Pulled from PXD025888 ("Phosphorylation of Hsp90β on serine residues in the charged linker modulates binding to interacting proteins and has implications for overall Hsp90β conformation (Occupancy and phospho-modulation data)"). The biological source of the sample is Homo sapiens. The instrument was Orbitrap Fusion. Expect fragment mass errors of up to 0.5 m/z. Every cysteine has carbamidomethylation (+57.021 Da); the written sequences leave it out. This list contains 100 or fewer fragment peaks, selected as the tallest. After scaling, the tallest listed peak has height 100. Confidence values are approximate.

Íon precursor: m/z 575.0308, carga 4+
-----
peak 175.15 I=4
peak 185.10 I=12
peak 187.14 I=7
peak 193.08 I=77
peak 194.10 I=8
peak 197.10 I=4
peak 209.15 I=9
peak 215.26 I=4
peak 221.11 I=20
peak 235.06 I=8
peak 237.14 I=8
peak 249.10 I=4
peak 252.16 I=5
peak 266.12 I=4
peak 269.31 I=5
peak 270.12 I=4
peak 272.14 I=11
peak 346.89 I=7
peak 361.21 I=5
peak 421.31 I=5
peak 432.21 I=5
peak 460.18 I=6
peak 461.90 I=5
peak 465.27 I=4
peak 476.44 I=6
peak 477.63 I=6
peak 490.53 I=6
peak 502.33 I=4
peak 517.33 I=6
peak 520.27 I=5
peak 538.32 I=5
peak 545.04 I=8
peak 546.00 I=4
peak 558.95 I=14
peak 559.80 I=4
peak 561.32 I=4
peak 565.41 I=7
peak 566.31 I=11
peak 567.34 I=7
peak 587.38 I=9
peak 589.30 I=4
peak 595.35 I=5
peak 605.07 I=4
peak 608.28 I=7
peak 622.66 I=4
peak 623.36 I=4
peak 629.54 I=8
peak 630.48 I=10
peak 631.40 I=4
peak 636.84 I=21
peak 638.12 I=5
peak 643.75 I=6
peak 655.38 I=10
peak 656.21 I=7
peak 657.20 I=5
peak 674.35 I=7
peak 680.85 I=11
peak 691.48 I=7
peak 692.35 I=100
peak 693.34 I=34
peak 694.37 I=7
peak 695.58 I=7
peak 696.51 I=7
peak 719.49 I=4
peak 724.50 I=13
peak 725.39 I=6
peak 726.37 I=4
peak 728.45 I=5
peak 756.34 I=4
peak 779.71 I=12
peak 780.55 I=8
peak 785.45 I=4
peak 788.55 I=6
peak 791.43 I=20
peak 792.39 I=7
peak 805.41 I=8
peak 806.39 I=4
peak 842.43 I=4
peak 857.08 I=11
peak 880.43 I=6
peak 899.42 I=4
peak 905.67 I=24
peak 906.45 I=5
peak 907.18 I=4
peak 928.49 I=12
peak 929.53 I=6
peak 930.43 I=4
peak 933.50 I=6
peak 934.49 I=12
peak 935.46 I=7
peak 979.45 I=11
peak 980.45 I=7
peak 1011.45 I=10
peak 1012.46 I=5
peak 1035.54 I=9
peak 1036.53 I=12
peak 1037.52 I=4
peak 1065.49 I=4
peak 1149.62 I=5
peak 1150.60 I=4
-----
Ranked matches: {"GYLGPPHQGPPMHHVPGHESR[Label:13C(6)15N(4)]": "99%"}
Calculated monoisotopic mass: 2296.0948 Da | Mass error: -0.3 ppm | Share of listed intensity explained: 44% | Bonds covered: 13 of 20 | Species: Homo sapiens | Neutral mass: 2296.094 Da | Residues the ladder does not order: G1-Y2, G4-P5, H7-Q8, G9-M12, H18-E19
Fragment annotation: y1 = 185.10; a2 = 193.08; b2 = 221.11; y2 = 272.14; y4 = 538.32; b17+++ = 587.38; y5 = 595.35; y18+++ = 655.38; y6-H2O = 674.35; y6 = 692.35; y6 isotope = 693.34; y13++ = 724.50; y7 = 791.43; y7 isotope = 792.39; y15++ = 857.08; b17++ = 880.43; y16++ = 905.67; y8 = 928.49; y8 isotope = 929.53; y9 = 1065.49